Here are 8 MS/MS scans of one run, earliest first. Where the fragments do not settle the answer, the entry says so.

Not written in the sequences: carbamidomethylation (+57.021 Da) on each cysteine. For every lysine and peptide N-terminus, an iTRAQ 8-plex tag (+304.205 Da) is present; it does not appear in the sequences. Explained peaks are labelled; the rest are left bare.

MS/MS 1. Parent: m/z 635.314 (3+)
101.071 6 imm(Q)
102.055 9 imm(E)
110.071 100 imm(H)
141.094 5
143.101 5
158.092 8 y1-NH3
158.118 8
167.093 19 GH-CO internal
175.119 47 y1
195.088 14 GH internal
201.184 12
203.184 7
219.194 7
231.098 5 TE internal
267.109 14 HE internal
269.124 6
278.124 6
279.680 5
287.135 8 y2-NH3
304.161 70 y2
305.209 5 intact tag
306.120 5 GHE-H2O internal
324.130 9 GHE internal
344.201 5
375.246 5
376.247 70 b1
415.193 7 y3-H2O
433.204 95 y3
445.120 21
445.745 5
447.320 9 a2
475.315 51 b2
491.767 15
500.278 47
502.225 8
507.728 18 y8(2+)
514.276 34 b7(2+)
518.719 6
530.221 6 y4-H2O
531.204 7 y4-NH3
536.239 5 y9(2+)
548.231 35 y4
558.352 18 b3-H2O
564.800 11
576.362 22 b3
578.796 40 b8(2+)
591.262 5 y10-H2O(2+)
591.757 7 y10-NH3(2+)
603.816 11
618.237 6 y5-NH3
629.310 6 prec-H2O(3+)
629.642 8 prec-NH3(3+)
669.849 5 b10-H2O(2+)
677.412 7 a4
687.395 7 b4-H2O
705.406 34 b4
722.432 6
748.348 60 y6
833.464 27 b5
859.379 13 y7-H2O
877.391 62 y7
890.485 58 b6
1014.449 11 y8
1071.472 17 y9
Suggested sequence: AVTEQGHELSN(+0.98)EER
Estimated probability: 99%
Could also be: none in contention
PTMs: deamidation on N11
Calculated mass: 1902.9226 Da
Residues whose order the peaks leave open: L9-S10

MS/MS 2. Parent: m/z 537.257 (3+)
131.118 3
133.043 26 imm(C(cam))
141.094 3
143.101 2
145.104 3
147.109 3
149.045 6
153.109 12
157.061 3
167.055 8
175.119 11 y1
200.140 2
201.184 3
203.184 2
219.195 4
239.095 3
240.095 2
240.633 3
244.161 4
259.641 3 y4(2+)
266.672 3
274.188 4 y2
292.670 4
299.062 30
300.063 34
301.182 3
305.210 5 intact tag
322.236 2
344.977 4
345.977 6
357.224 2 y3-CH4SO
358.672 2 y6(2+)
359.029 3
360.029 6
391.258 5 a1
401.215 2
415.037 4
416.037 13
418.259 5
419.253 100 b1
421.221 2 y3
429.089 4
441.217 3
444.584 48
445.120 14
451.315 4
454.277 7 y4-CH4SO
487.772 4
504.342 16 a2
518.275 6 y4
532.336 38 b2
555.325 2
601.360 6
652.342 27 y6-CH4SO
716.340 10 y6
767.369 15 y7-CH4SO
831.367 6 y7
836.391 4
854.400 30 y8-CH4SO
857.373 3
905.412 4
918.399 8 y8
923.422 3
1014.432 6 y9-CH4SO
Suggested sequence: NLCSDDT(-18.01)PM(+15.99)VR
Estimated probability: 45%
Could also be: NLCSDD(-18.01)TPM(+15.99)VR 35%; NLCSD(-18.01)DTPM(+15.99)VR 5%
These differ only in where the modification sits.

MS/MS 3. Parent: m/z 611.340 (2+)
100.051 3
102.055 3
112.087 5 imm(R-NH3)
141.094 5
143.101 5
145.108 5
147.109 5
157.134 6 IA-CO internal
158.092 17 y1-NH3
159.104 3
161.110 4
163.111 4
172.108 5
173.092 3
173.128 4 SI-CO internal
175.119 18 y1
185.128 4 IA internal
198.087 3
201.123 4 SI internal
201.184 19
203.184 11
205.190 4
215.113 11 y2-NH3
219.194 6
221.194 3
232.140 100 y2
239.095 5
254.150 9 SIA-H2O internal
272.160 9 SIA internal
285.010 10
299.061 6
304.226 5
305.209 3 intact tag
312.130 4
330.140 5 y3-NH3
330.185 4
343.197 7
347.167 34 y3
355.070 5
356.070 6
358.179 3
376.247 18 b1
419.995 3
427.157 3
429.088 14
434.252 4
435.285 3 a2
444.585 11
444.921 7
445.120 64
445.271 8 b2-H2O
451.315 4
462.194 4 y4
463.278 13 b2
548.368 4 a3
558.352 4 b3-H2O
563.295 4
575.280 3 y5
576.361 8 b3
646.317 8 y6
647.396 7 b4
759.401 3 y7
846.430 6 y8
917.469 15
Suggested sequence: ASIAIDN(+0.98)GR
Estimated probability: 99%
Could also be: none in contention
PTMs: deamidation on N7
Calculated mass: 1220.6668 Da
Residues whose order the peaks leave open: none

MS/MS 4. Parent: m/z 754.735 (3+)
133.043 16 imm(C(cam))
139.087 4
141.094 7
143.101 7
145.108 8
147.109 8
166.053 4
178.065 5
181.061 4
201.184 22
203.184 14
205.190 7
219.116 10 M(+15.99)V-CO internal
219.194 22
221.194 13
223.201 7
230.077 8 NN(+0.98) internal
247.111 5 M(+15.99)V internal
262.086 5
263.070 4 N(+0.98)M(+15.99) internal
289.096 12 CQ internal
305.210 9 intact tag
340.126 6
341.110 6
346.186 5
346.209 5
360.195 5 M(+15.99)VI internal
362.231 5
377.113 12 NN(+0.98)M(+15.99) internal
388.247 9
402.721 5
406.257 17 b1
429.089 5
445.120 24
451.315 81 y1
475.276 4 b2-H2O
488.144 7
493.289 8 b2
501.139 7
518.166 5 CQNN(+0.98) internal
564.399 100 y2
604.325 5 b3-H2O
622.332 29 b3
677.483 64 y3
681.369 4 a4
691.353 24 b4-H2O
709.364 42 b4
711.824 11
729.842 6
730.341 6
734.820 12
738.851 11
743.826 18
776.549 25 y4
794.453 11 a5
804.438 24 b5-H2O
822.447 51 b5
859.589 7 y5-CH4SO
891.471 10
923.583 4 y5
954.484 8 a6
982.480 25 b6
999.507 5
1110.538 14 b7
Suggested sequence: TSESLCQNN(+0.98)M(+15.99)VILK
Estimated probability: 45%
Could also be: TSESLCQN(+0.98)NM(+15.99)VILK 40%

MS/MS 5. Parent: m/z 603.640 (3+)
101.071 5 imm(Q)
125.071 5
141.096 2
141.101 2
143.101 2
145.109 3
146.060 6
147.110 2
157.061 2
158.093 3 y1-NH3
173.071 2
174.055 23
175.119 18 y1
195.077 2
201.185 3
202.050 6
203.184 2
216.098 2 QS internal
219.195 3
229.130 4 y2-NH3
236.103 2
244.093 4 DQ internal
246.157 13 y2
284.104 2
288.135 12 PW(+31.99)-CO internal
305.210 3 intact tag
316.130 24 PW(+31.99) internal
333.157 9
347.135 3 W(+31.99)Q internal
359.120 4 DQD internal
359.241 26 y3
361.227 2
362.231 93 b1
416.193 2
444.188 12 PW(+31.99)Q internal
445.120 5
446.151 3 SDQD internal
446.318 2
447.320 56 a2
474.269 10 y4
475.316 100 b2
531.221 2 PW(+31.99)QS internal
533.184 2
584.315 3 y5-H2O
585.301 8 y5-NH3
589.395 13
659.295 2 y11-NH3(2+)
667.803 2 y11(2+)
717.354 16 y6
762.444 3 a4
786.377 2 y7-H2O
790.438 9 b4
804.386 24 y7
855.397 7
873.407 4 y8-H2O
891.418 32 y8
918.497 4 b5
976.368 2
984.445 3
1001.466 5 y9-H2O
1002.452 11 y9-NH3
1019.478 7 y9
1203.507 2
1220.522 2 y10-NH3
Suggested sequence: GLPW(+31.99)QSSDQDIAR
Estimated probability: 90%
Could also be: none in contention
PTMs: dioxidation on W4
Calculated mass: 1807.9007 Da
Residues whose order the peaks leave open: P3-W4, D8-Q9

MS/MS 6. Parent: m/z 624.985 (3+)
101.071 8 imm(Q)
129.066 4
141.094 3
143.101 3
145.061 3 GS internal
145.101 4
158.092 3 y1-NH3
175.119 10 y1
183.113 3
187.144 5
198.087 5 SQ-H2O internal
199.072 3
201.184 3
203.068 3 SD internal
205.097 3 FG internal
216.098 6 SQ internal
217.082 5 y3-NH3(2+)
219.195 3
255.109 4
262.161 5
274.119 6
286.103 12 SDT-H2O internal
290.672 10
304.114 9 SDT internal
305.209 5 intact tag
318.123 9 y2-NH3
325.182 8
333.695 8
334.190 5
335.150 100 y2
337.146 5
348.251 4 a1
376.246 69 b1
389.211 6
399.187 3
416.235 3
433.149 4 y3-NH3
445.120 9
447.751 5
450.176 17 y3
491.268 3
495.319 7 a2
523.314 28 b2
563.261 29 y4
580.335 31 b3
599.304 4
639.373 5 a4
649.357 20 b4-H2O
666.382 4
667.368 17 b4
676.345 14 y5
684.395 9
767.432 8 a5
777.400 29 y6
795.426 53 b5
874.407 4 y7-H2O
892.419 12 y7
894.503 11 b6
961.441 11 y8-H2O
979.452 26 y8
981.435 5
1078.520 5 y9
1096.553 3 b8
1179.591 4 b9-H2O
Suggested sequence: AFGSQVSDTLLDCR
Estimated probability: 99%
Could also be: none in contention
PTMs: only the fixed ones
Calculated mass: 1871.9354 Da
Cleavage: one end was not made by the enzyme
Residues whose order the peaks leave open: none

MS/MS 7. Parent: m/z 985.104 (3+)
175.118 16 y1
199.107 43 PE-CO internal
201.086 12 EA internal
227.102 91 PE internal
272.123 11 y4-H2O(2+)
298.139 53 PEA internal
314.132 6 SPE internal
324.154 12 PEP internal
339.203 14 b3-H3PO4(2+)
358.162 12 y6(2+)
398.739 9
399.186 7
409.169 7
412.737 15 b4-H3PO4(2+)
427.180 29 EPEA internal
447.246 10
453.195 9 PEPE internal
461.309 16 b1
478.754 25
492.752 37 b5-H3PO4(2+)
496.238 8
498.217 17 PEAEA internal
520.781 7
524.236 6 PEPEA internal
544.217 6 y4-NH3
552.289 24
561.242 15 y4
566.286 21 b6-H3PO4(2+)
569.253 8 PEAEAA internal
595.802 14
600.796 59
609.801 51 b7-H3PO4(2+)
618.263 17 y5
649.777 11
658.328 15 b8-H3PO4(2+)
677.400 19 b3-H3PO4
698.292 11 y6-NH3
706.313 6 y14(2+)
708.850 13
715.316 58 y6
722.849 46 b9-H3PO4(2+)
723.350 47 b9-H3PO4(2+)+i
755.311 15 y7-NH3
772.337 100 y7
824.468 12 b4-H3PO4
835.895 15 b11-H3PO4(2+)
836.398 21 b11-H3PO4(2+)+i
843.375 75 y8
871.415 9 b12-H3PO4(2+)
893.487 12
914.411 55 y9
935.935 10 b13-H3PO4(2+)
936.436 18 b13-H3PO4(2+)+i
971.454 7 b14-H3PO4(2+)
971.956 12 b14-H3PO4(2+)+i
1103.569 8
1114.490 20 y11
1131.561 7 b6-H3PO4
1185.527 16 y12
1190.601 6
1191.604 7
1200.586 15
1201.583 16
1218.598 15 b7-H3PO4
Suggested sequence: RFS(+79.97)FCFSPEPEAEAAAGPGPCER
Estimated probability: 98%
Could also be: none in contention
PTMs: phosphorylation on S3
Calculated mass: 2952.2879 Da
Residues whose order the peaks leave open: F2-E9, P10-E11, E13-A14, P20-E22

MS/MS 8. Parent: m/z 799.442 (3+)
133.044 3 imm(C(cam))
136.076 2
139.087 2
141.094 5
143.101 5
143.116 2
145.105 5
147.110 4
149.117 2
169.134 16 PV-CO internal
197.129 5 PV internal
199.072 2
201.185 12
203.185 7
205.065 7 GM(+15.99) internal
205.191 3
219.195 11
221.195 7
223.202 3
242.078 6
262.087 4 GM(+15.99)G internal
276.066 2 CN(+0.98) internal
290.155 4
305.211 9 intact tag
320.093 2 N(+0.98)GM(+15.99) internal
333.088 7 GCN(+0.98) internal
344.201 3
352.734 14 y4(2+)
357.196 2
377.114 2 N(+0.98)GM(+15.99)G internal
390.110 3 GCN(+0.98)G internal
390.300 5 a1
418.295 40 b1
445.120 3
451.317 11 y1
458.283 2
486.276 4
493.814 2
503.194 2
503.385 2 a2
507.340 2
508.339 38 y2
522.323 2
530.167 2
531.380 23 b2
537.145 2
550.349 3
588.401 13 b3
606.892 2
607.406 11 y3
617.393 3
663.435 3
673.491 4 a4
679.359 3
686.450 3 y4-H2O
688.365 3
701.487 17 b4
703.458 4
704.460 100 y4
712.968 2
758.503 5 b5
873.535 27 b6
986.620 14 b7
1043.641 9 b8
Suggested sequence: ILGLGDLGCN(+0.98)GM(+15.99)GIPVGK
Estimated probability: 90%
Could also be: none in contention
PTMs: deamidation on N10 and oxidation on M12
Calculated mass: 2395.3065 Da
Residues whose order the peaks leave open: C9-I14

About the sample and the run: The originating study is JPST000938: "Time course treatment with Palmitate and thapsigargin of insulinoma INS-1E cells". Species of origin: Rattus rattus. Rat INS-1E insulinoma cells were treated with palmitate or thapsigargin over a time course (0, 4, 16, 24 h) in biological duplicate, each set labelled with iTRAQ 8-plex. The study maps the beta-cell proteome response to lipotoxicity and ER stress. Digested with trypsin. The peptide ions were fragmented by HCD; the mass spectrometer was LTQ Orbitrap Velos.